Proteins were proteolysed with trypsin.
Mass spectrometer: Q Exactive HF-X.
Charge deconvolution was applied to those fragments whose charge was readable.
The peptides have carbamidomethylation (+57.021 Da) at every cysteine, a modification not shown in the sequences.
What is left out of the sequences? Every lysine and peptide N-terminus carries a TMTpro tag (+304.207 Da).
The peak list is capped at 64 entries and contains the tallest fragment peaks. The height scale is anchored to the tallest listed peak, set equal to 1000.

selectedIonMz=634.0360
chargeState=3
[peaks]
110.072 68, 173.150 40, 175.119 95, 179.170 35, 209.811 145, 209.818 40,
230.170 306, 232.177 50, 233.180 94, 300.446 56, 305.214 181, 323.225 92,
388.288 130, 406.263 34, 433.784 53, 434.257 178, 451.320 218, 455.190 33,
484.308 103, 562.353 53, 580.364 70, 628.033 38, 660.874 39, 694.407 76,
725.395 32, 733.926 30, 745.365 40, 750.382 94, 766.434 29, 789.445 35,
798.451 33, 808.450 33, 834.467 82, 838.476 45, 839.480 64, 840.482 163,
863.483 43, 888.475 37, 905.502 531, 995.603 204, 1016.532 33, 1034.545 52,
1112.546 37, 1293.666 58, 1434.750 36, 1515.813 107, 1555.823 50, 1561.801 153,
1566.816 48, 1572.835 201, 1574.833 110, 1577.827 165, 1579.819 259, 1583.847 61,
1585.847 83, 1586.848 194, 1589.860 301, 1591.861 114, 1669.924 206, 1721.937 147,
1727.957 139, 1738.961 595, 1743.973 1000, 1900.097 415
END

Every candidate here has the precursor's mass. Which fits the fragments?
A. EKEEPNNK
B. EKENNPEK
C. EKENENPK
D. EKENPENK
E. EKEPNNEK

E (EKEPNNEK). A count of matched b and y ions gives 8 for A, 10 for B, 8 for C, 9 for D and 12 for E.

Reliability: 0.99
Marked peaks: 905.502: y5 | 1900.097: parent | 451.320: y1 | 995.603: b3 | 305.214: intact tag | 434.257: b1 | 694.407: y3 | 580.364: y2 | 562.353: y2-18 | 433.784: b2^2 | 1034.545: y6 | 660.874: b6^2 | 628.033: parent-18^3 | 888.475: y5-17 | 406.263: a1 | 1016.532: y6-18 | 455.190: int EPNN | 808.450: y4 | 725.395: b7^2 | 733.926: y7^2